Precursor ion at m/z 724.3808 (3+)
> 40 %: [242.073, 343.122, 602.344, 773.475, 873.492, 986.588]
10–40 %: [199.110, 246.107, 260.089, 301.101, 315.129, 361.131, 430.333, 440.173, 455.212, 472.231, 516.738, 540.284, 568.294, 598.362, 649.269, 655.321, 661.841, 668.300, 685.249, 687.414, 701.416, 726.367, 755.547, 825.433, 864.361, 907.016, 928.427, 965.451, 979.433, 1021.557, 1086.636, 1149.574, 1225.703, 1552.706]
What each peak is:
* 602.344 = y5
* 701.416 = y6 +V
* 873.492 = y8 +TA
* 986.588 = y9 +L
* 260.089 = b2 +[+43.0058]-DT
* 361.131 = b3 +T
* 928.427 = b8
* 472.231 = y4-NH3
* 1225.703 = y12-H2O
* 242.073 = b2-H2O
* 343.122 = b3-H2O
* 440.173 = b4-H2O
* 455.212 = PDEL internal
* 568.294 = PDELL internal
Match: [+43.0058]-DTTPDELLSAVLTAVLQDVK - 40%; or something unlisted - 60%
Observed mass: 2170.121 Da

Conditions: The origin of the sample is Rattus norvegicus. Recorded for this sample: strain: Sprague-Dawley; material: liver tissue. Proteins were subjected to digestion with trypsin. Instrument: impact II.